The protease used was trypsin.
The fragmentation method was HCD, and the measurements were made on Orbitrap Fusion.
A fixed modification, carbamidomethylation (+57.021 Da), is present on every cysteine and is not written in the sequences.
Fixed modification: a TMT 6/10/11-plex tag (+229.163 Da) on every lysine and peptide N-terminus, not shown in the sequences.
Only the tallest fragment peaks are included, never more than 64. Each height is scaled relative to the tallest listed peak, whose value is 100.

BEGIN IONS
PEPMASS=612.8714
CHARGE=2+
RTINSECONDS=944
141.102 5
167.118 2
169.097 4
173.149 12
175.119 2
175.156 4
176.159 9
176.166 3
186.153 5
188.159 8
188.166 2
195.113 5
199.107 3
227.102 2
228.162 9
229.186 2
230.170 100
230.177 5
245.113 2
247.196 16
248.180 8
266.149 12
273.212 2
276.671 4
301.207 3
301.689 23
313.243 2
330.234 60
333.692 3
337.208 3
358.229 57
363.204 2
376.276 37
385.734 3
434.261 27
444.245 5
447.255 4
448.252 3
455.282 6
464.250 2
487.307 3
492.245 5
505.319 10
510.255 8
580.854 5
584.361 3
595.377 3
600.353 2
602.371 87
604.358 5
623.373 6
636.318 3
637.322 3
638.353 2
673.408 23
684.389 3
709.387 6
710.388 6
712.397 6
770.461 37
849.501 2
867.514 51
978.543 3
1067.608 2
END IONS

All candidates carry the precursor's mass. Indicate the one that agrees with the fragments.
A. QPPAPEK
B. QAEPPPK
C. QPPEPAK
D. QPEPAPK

A, i.e. QPPAPEK. Looking at matched b and y ions, we get 12 for A, 4 for B, 9 for C and 7 for D.

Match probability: 99%
Peak identities:
ion	m/z
y(1)	376.276
y(2)	505.319
y(3)	602.371
y(4)	673.408
y(4)²⁺	337.208
y(5)	770.461
y(5)²⁺	385.734
y(6)	867.514
y(6)²⁺	434.261
b(1)	358.229
b(2)	455.282
b(4)	623.373
y(2)-H2O	487.307
y(3)-H2O	584.361
y(6)-H2O	849.501
a(1)	330.234
a(4)	595.377
parent-NH3²⁺	604.358
int PA-CO	141.102
int PP-CO	167.118
int PA	169.097
int PP	195.113
int PE-CO	199.107
int PE	227.102
int PPA	266.149
int PPAP	363.204
int PPAPE	492.245
whole tag	230.170